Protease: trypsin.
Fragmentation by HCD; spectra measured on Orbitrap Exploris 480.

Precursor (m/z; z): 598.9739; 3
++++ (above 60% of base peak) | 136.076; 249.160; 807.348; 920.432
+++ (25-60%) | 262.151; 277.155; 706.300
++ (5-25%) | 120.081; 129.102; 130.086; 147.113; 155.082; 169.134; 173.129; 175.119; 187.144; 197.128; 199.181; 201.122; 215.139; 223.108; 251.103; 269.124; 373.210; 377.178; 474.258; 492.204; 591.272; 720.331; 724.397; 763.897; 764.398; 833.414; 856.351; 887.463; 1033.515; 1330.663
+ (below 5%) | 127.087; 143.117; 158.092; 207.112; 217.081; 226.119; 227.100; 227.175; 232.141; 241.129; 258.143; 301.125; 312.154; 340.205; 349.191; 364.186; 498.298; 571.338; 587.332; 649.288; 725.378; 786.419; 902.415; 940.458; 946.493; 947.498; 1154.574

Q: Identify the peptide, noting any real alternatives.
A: PGNPVDTNIYHLTPEK
Confidence in the match: 99%

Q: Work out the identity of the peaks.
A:
- a2, 127.087
- y1-H2O, 129.102
- y1-NH3, 130.086
- immonium Y, 136.076
- y1, 147.113
- b2, 155.082
- a3, 241.129
- y2-H2O, 258.143
- b3, 269.124
- int PVD, 312.154
- y3, 373.210
- y4, 474.258
- y6, 724.397
- y13(2+), 763.897
- y13(2+) isotope, 764.398
- y7, 887.463
- y11, 1330.663